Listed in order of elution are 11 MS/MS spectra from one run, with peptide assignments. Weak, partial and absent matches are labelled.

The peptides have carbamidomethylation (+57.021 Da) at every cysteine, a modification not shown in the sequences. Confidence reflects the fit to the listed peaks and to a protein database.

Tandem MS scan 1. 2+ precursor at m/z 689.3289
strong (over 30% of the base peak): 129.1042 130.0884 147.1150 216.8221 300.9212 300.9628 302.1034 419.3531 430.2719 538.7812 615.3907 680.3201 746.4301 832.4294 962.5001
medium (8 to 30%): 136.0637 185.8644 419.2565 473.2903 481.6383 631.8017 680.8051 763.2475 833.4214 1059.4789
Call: DGENSEMGKPSVK
Match confidence: 95%
Also possible: none
Chemical formula: C55H92N16O23S
Monoisotopic mass: 1376.6242 Da
Share of listed intensity explained: 50%
Bond coverage: 7 of 12
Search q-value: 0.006
Protein: Malate transporter (BTBSAS_10242, A0A1D2LY35)
Observed mass: 1376.643 Da
Peak annotations: 129.1042 (y1-H2O), 130.0884 (y1-NH3), 147.1150 (y1), 302.1034 (b3), 430.2719 (y4), 538.7812 (y10^2), 615.3907 (y6), 631.8017 (y12^2), 680.3201 (precursor-H2O^2), 680.8051 (precursor-NH3^2), 746.4301 (y7), 962.5001 (y9)

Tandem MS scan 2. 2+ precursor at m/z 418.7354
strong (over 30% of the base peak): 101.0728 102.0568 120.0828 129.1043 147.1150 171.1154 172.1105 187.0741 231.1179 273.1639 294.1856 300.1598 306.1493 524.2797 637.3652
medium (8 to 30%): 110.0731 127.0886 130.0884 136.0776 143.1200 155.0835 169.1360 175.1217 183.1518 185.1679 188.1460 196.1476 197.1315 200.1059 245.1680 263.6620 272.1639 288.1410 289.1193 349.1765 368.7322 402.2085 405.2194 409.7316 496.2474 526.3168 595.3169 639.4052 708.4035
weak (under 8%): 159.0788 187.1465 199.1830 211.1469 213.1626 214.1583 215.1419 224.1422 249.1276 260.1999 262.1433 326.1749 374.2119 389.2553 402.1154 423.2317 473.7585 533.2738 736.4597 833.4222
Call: QIVFSDK
Match confidence: 95%
Also possible: none
Chemical formula: C38H61N9O12
Monoisotopic mass: 835.4440 Da
Share of listed intensity explained: 25%
Bond coverage: 6 of 6
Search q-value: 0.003
Observed mass: 835.456 Da
Peak annotations: 101.0728 (a1), 120.0828 (immonium F), 129.1043 (y1-H2O), 130.0884 (y1-NH3), 147.1150 (y1), 214.1583 (a2), 224.1422 (b2-H2O), 262.1433 (y2), 349.1765 (y3), 409.7316 (precursor-H2O^2), 496.2474 (y4), 595.3169 (y5), 708.4035 (y6)

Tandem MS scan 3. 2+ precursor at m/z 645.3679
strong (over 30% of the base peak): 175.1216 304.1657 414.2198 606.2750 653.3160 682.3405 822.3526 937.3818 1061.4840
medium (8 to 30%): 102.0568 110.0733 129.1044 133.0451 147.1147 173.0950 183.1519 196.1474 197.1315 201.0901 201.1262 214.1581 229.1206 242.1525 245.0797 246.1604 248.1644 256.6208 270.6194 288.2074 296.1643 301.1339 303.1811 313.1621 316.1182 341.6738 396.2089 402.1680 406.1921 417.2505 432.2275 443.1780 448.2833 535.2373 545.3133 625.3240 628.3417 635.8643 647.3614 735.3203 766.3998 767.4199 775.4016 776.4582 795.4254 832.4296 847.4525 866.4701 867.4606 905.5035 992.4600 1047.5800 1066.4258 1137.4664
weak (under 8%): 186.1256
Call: unknown
Observed mass: 1288.721 Da

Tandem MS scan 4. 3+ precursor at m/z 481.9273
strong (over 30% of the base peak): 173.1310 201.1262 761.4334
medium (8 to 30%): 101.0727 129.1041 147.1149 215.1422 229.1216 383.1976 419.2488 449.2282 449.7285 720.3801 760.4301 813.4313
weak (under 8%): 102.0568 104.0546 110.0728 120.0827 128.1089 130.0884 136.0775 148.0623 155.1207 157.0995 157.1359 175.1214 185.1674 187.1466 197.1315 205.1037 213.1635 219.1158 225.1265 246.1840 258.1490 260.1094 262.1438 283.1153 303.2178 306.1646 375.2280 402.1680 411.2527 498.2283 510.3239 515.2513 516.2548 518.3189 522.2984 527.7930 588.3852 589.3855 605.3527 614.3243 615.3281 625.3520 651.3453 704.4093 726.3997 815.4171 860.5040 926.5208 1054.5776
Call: no confident match
Observed mass: 1442.760 Da

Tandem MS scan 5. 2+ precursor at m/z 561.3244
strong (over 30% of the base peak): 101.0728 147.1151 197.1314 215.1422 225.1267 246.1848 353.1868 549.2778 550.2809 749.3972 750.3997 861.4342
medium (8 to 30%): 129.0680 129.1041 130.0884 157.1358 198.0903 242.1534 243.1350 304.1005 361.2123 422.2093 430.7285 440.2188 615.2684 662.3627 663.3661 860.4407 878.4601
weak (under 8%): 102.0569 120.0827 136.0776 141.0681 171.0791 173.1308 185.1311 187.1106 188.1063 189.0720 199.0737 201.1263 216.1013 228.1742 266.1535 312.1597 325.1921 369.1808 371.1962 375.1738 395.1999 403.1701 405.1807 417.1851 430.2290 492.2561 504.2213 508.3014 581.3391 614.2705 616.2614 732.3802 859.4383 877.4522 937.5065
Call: unknown
Observed mass: 1120.634 Da

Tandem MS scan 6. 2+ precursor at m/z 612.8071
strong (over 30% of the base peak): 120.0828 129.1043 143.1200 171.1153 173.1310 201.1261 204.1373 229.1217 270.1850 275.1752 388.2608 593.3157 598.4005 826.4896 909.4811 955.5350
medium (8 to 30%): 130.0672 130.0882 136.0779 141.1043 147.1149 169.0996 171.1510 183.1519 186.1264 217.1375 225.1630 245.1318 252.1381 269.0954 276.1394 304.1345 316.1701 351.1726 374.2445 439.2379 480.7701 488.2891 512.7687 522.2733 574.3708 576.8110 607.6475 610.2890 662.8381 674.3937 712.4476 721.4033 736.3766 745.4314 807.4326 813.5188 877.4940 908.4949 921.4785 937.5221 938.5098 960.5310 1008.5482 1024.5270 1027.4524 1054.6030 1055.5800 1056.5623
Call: no confident match
Observed mass: 1223.600 Da

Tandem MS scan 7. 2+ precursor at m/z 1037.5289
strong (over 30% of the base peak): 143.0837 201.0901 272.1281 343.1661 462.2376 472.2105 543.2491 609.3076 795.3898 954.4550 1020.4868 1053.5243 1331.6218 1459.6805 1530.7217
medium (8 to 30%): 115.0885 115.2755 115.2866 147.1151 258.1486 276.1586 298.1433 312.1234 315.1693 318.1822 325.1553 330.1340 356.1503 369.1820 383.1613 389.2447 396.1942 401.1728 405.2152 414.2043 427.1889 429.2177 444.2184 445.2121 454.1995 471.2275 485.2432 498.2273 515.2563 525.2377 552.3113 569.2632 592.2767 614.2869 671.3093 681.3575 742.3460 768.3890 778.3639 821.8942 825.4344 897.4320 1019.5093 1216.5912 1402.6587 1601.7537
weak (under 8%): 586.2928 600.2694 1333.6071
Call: unknown
Observed mass: 2073.043 Da

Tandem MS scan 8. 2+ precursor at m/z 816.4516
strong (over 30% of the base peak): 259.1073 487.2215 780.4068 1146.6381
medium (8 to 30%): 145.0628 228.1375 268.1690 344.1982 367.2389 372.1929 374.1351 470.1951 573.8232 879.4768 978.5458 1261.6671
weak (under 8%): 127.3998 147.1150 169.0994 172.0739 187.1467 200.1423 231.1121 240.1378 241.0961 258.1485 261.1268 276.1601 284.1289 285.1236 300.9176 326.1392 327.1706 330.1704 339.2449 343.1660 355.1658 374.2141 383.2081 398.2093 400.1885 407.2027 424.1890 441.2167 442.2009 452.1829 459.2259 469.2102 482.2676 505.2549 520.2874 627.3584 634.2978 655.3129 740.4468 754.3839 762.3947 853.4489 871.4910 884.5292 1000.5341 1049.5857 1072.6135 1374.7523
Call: unidentified
Observed mass: 1630.889 Da

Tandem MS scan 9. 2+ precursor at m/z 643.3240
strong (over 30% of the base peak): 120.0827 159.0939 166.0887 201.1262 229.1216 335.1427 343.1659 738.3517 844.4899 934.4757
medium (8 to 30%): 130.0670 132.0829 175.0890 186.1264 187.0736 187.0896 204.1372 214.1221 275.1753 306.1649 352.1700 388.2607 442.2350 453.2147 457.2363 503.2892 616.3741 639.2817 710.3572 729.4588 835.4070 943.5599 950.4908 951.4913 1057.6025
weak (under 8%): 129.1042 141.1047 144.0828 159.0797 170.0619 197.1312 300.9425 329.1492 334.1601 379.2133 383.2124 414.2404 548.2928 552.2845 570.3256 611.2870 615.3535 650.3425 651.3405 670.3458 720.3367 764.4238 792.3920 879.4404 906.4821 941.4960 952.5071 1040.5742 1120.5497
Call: not identified
Observed mass: 1284.633 Da

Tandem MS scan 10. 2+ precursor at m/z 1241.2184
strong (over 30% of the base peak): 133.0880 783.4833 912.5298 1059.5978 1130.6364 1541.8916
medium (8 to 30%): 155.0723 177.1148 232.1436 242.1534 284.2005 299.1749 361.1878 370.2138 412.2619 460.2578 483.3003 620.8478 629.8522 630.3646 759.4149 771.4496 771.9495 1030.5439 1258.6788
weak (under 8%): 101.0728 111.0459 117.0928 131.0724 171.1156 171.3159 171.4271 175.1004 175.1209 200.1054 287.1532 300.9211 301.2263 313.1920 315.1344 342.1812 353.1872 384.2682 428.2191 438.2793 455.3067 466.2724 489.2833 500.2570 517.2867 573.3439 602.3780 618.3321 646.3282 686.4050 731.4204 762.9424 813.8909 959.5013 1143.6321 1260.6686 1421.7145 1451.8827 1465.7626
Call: no confident match
Observed mass: 2480.422 Da

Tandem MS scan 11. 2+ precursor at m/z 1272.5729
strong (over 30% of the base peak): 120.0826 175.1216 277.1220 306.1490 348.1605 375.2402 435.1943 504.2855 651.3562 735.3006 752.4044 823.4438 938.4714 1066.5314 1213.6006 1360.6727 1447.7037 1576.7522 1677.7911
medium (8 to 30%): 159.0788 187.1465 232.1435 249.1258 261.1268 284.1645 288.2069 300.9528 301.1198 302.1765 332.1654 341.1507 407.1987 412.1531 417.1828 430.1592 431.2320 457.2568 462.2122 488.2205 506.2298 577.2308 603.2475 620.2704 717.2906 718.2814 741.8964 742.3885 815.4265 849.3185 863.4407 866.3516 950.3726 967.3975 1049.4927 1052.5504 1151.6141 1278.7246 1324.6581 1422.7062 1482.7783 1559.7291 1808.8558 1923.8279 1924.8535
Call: unidentified
Observed mass: 2543.131 Da

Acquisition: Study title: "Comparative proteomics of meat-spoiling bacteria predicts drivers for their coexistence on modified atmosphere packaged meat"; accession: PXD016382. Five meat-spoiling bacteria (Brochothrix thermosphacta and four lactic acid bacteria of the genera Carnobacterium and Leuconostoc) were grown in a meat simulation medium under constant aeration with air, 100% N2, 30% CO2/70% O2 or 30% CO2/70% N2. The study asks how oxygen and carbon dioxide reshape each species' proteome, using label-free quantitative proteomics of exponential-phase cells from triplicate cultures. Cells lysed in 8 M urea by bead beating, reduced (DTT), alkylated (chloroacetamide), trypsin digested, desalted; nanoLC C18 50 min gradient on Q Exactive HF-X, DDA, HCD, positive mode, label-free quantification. Recorded for this sample: material: bacterial cells; medium: meat simulation medium; time: exponential growth phase. Protein digestion was performed with trypsin. Fragmentation by HCD; spectra measured on Q Exactive HF-X.